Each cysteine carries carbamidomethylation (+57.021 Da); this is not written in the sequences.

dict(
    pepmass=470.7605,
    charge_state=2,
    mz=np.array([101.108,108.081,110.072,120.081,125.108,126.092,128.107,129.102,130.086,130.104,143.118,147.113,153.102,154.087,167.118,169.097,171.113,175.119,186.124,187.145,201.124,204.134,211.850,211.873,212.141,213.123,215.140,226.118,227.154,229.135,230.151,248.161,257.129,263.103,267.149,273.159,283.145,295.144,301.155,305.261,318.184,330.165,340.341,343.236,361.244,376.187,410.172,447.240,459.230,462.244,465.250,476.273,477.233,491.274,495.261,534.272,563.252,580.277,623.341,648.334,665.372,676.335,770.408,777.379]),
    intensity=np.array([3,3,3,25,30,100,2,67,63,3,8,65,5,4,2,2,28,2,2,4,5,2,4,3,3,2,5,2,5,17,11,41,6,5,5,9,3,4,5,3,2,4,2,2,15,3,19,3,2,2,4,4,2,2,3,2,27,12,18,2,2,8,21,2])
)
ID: [Acetyl]-KFFDITK - 0.90
Elemental formula: C46H69N9O12; Theoretical neutral mass: 939.5066 Da; Precursor mass error: -0.1 ppm; Matched intensity: 68%; Bonds covered: 6 of 6; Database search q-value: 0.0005; Species: Cupriavidus necator; Residues the ladder does not order: none
Ion assignments:
147.113 → y1
248.161 → y2
361.244 → y3
476.273 → y4
623.341 → y5
770.408 → y6
171.113 → b1
318.184 → b2
465.250 → b3
580.277 → b4
129.102 → y1-H2O
130.086 → y1-NH3
230.151 → y2-H2O
343.236 → y3-H2O
301.155 → b2-NH3
447.240 → b3-H2O
563.252 → b4-NH3
676.335 → b5-NH3
777.379 → b6-NH3
143.118 → a1
462.244 → parent-NH3 2+
187.145 → internal-IT-CO
215.140 → internal-IT
263.103 → internal-FD
267.149 → internal-FF-CO
295.144 → internal-FF
330.165 → internal-DIT
376.187 → internal-FDI
410.172 → internal-FFD
477.233 → internal-FDIT
101.108 → Imm-K
120.081 → Imm-F
130.104 → y1-H2O isotope

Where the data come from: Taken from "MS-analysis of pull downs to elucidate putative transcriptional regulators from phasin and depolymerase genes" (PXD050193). Organism(s): Cupriavidus necator H16. Recorded for this sample: strain: Re2058/pCB113 (derived from H16); material: promoter pull-down eluate from crude protein extract; medium: mineral salts medium with canola oil and urea; treatment: promoter DNA pull-down. The enzyme used for digestion was trypsin. Spectra from Q Exactive HF. The software merged each recognised isotope cluster into one peak at charge 1.